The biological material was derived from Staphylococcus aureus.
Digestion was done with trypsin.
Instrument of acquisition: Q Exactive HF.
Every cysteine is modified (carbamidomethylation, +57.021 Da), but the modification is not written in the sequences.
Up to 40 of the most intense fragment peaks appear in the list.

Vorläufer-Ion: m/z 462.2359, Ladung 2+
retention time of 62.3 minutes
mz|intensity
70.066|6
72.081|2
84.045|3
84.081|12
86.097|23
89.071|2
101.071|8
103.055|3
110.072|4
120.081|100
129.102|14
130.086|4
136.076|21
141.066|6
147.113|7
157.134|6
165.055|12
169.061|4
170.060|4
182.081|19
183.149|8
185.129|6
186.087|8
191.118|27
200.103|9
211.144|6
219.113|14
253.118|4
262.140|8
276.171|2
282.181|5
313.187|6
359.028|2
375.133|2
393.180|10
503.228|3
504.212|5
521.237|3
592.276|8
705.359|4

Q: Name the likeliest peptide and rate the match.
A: FALAQMDK, probability 99%

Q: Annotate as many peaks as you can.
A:
mz,ion
84.045,Imm-Q-NH3
84.081,Imm-K-NH3
86.097,Imm-L/I
101.071,Imm-Q
120.081,Imm-F
129.102,y1-H2O
130.086,y1-NH3
147.113,y1
157.134,internal-AL-CO
185.129,internal-AL
191.118,a2
200.103,internal-AQ
219.113,b2
262.140,y2
313.187,internal-LAQ
375.133,internal-QMD
393.180,y3
503.228,y4-H2O
504.212,y4-NH3
521.237,y4
592.276,y5
705.359,y6

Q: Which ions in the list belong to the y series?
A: y1, y2, y3, y4, y5 and y6.

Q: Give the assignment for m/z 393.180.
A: The peak at m/z 393.180 comes from y3, that is, the last 3 residues (MDK), charge 1+.

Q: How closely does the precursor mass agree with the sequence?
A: The error is -1.1 ppm, given a calculated m/z of 462.2364.